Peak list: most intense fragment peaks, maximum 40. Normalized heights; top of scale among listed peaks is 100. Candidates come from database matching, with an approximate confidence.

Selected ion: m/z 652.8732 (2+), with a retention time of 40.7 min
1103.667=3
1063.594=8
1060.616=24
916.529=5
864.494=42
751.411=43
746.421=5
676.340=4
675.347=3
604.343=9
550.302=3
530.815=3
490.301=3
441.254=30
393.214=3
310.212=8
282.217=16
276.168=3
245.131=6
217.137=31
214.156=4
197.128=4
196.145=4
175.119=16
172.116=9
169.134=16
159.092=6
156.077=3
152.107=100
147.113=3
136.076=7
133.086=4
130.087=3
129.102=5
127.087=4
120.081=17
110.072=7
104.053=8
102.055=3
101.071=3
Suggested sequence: MLK(cr)IFNTLTR, probability 99%
Modified residues: crotonylation on K3
Theoretical neutral mass: 1303.7322 Da
Mass error: -0.3 ppm
Matched intensity: 55%
Cleavages seen: 7 of 9
Protein match: Cysteine--tRNA ligase (cysS, Q8XCT9)
Neutral mass: 1303.732 Da
Order taken from the database: M1-L2, T7-L8
Interpreted peaks:
imm(M)	104.053
imm(F)	120.081
y1	175.119
a2	217.137
b2	245.131
y2	276.168
int. LK(cr)-CO	282.217
int. LK(cr)	310.212
b3	441.254
y4	490.301
y8++	530.815
y5	604.343
y6	751.411
y7	864.494
y8	1060.616

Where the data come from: In terms of species, the sample is from Escherichia coli. The sample: material: whole-cell protein; genotype: wild type; extract: crotonyl-lysine peptide enrichment. Cleaved with trypsin. Instrument: Q Exactive; fragmentation: HCD.